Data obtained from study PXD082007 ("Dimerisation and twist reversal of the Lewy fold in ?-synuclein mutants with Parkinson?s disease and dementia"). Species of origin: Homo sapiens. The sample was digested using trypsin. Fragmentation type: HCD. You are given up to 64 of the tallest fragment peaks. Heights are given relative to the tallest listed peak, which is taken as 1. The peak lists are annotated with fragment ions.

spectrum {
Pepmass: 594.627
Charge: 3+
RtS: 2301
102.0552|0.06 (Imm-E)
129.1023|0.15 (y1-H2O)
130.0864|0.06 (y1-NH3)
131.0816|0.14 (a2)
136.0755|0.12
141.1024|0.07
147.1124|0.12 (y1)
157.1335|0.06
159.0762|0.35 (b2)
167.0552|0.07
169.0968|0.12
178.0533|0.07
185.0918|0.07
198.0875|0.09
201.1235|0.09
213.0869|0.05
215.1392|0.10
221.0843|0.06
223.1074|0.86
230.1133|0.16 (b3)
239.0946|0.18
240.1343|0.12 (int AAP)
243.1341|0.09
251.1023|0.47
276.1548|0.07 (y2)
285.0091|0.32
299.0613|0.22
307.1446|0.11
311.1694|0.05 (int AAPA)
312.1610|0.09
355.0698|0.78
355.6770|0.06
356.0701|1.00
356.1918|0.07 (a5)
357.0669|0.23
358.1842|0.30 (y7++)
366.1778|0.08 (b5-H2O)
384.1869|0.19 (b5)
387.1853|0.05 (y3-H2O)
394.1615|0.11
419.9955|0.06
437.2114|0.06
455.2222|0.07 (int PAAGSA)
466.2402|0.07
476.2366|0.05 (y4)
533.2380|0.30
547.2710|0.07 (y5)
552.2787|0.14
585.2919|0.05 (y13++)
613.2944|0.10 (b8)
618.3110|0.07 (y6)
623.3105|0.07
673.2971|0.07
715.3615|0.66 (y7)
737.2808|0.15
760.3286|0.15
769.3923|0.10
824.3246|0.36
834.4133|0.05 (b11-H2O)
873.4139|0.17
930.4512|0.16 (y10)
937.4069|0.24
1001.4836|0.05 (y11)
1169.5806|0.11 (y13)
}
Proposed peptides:
#1 SAAPGSAAPAAGSAPAAAEEK (confident)
Calculated monoisotopic mass: 1780.8592 Da
Cleavages seen: 12 of 20
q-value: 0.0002
Protein's organism: Homo sapiens
Termini: one end was not made by the enzyme